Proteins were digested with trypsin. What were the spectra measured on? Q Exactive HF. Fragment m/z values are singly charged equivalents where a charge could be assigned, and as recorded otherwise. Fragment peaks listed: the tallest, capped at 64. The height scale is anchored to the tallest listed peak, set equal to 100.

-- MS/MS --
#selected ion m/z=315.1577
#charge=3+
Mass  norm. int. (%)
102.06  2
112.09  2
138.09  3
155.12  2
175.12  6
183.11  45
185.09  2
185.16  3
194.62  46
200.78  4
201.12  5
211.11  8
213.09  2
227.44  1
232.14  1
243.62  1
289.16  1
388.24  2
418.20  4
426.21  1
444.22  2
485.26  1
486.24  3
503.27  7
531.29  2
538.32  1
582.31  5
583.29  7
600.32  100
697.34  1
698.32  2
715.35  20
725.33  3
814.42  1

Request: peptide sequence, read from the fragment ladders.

The precursor, m/z 315.1577 with charge state 3+, has neutral mass 942.451 Da.

y ions, from the C-terminus, starting at water plus a proton (19.018):
y1 175.12: +156.10 = R
y3 388.24: +213.12 = maybe G + R, or N + V; order not shown
y4 503.27: +115.03 = D
y5 600.32: +97.05 = P
y6 715.35: +115.03 = D
y7 814.42: +99.07 = V
What remains between the final y ion and the whole peptide (MH+)? 129.04 = E

So far the sequence reads EVDPD[213.12 Da]R, with masses in place of the unread parts.

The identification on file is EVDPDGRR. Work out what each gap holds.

213.12: GR, 213.123 by calculation
Peptide mass: 942.452 Da (calculated).

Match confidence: confident, 99%
Explained peaks:
600.32 → y5
194.62 → y3++
715.35 → y6
211.11 → b2-H2O
503.27 → y4
583.29 → y5-NH3
175.12 → y1
582.31 → y5-H2O
201.12 → a2
200.78 → y5+++
486.24 → y4-NH3
213.09 → internal DP
388.24 → y3
112.09 → imm. R-NH3
698.32 → y6-NH3
185.09 → internal DP-CO
102.06 → a1
814.42 → y7
426.21 → internal PDGR
243.62 → y4-NH3++
697.34 → y6-H2O
485.26 → y4-H2O